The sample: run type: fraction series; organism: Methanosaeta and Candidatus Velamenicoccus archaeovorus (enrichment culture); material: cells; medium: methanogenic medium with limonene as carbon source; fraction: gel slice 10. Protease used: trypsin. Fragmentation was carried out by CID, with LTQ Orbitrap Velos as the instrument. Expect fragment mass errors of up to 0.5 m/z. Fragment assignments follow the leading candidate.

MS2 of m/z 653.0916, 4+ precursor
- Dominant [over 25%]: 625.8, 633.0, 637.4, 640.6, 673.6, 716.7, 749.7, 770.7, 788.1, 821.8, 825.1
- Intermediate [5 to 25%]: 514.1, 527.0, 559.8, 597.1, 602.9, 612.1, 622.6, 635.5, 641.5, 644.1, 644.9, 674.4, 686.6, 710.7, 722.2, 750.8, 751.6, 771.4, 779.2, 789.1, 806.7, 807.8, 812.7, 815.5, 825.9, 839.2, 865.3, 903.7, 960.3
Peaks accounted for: y14+++ = 514.1, y15+++ = 559.8, y16+++ = 602.9, y10++ = 622.6, y17+++ = 640.6, y18+++ = 673.6, y5 = 674.4, y19+++ = 716.7, y13++ = 722.2, y20+++ = 749.7, y14++ = 770.7, y21+++ or b15-H2O++ = 788.1, y15++ = 839.2, y16++ = 903.7, y17++ = 960.3
Candidate peptides:
1) M[Oxidation]TDVEVIEHPGAALIVPFLDRDR (75%)
2) something else (25%)
Neutral mass: 2608.337 Da